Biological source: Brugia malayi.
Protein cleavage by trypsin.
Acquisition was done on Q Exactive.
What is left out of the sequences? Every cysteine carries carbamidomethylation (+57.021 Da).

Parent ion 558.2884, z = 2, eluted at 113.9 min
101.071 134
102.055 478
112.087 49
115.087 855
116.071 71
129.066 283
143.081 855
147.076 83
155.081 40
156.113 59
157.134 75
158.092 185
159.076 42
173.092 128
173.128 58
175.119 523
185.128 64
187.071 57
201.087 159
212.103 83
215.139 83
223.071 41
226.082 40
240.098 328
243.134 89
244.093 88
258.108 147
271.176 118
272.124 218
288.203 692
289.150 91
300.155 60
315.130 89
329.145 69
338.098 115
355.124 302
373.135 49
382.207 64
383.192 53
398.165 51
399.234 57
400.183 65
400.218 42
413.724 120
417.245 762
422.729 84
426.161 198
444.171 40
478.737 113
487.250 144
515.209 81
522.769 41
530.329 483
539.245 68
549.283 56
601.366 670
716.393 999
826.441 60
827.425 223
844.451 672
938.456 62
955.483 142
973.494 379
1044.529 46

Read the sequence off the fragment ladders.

Neutral mass 1114.562 Da (precursor m/z 558.2884, 2+).

y series, C-terminal residue first, counted from water plus a proton (19.018):
y1 175.119: +156.101 = R
y2 288.203: +113.084 = L/I
y3 417.245: +129.042 = E
y4 530.329: +113.084 = L/I
y5 601.366: +71.037 = A
y6 716.393: +115.027 = D
y7 844.451: +128.058 = Q
y8 973.494: +129.043 = E
y9 1044.529: +71.035 = A
From the final y ion to the full peptide (MH+): 71.04 = A

b series, reading in from the N-terminus, initial value a proton (1.007):
b2 143.081: +142.074 = a mass that would fit A + A
b3 272.124: +129.043 = E
b4 400.183: +128.059 = Q
b5 515.209: +115.026 = D

For the matched peptide, AAEQDAIELR, the calculated mass is 1114.562 Da. The mass differences alone cannot distinguish L from I.

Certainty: almost certain, 99%
What each peak is: 716.393 y6; 115.087 a2; 143.081 b2; 417.245 y3; 288.203 y2; 844.451 y7; 601.366 y5; 175.119 y1; 530.329 y4; 102.055 imm(E); 973.494 y8; 240.098 internal EQ-18; 355.124 internal EQD-18; 827.425 y7-17; 272.124 b3; 158.092 y1-17; 201.087 internal AE; 258.108 internal EQ; 487.250 y8^2; 955.483 y8-18; 101.071 imm(Q); 173.092 internal AE-28; 413.724 y7-18^2; 271.176 y2-17; 478.737 y8-17^2; 243.134 internal IE; 315.130 internal QDA; 244.093 internal QD; 422.729 y7^2; 215.139 internal IE-28; 515.209 b5; 157.134 internal AI-28; 329.145 internal AEQ; 400.183 b4; 185.128 internal AI; 300.155 internal DAI; 826.441 y7-18; 187.071 internal DA; 399.234 y3-18; 549.283 parent-18^2; 373.135 internal EQD; 112.087 imm(R-17); 1044.529 y9; 400.218 y3-17; 159.076 internal DA-28; 522.769 y9^2; 444.171 internal AEQD